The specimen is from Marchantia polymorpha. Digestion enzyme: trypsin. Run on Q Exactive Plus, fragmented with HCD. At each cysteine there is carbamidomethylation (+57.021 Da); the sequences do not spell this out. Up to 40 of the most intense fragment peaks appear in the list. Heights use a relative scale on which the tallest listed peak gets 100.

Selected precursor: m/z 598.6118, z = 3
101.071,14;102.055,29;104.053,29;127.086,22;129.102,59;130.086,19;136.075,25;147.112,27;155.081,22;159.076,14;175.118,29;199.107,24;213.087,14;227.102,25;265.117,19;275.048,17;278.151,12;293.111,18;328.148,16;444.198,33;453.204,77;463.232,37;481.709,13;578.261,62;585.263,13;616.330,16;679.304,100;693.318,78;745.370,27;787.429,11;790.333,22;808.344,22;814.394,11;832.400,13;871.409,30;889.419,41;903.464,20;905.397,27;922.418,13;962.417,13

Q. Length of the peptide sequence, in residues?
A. Length: 18 residues.

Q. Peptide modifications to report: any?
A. Yes. Present: deamidation on N13.

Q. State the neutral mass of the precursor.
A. M = (m/z − 1.00728) × 3 = 1792.814 Da.

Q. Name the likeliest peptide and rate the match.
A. KLGESTESGPETN(+0.98)GGAMK, 0.99

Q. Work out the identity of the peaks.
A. imm(E) = 102.055, imm(M) = 104.053, GP-CO internal = 127.086, y1-H2O = 129.102, y1-NH3 = 130.086, y1 = 147.112, GP internal = 155.081, PE-CO internal = 199.107, PE internal = 227.102, y2 = 278.151, PET internal = 328.148, y9-H2O++ = 444.198, y9++ = 453.204, y5 = 463.232, y10++ = 481.709, y6 = 578.261, b6 = 616.330, y7 = 679.304, b7 = 745.370, y8-H2O = 790.333, y8 = 808.344, b8-H2O = 814.394, b8 = 832.400, b9-H2O = 871.409, b9 = 889.419, y9 = 905.397, y10 = 962.417

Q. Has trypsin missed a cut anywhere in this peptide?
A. 1, C-terminal to K1.

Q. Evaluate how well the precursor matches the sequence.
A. Computed m/z 598.6122, giving -0.7 ppm error.

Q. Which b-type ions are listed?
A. b6, b7, b8 and b9.